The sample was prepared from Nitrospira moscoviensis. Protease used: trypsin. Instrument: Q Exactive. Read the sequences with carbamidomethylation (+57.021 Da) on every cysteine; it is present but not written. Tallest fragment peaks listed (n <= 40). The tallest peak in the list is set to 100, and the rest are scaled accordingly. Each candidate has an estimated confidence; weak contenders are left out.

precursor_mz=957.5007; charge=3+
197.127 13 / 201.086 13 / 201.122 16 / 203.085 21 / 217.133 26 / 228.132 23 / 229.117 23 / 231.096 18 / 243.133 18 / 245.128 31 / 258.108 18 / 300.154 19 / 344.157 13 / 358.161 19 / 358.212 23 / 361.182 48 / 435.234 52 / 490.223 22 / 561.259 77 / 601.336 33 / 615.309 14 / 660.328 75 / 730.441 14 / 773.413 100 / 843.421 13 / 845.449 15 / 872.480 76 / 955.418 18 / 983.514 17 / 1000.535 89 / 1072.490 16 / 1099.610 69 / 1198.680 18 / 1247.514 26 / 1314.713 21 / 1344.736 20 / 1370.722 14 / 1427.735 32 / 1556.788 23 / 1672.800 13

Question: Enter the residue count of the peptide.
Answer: 27 residues in total.

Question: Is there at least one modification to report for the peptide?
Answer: None.

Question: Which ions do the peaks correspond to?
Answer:
| m/z | ion |
|---|---|
| 361.182 | y3 |
| 490.223 | y4 |
| 561.259 | y5 |
| 660.328 | y6 |
| 773.413 | y7 |
| 872.480 | y8 |
| 1000.535 | y9 |
| 1099.610 | y10 |
| 1198.680 | y11 |
| 1370.722 | y13 |
| 1427.735 | y14 |
| 1556.788 | y15 |
| 601.336 | b5 |
| 845.449 | b7 |
| 1314.713 | b12 |
| 1672.800 | b16 |
| 344.157 | y3-NH3 |
| 983.514 | y9-NH3 |
| 201.086 | AE internal |
| 201.122 | VE-CO internal |
| 217.133 | PF-CO internal |
| 228.132 | VQ internal |
| 229.117 | VE internal |
| 243.133 | EL internal |
| 245.128 | PF internal |
| 258.108 | AEG internal |
| 300.154 | VAE internal |
| 358.212 | LPF internal |
| 615.309 | PFLAEG internal |

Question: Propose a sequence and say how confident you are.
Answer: {"MKVELPFLAEGVEGGDVVQVLVAEGER": "very strong, 99%"}